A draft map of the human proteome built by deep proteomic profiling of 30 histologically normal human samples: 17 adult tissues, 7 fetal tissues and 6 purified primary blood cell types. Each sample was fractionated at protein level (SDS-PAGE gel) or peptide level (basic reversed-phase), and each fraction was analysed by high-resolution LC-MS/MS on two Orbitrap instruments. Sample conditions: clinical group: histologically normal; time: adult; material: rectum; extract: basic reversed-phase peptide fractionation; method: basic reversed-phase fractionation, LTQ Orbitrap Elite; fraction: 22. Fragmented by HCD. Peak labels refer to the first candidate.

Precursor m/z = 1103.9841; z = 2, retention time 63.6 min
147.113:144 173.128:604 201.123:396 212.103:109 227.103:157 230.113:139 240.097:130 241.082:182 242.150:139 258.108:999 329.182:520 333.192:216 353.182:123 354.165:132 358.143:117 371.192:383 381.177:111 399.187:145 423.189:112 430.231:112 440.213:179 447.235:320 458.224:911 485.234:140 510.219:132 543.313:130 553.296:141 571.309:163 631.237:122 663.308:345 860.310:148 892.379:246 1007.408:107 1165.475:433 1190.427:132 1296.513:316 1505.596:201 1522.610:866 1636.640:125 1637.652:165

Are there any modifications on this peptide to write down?
No, nothing to report.

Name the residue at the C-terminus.
Lysine, symbol K.

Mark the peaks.
internal QE: 258.108
b4: 458.224
y13: 1522.610
a2: 173.128
b3: 329.182
y10: 1165.475
b2: 201.123
internal LQE: 371.192
y5: 663.308
y3: 447.235
y11: 1296.513
y7: 892.379
y2: 333.192
y13-17: 1505.596
b4-18: 440.213
y14 isotope: 1637.652
b5: 571.309
internal PE: 227.103
y1: 147.113
b5-18: 553.296
internal QELN: 485.234
internal LQ: 242.150
internal QE-28: 230.113
internal QE-18: 240.097
a5: 543.313
y14: 1636.640
internal LQE-18: 353.182
internal PEMGTD: 631.237
internal PEM: 358.143
a4: 430.231
internal NP: 212.103
y8: 1007.408

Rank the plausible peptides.
SLQELNPEMGTDNDSENWK, confident, 99%

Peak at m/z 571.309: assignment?
Ion: b5. m/z: 571.309. Corresponds to the first 5 residues (SLQEL), charge 1+.

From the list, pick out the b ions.
b2, b3, b4 and b5.

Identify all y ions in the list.
y1, y2, y3, y5, y7, y8, y10, y11, y13 and y14.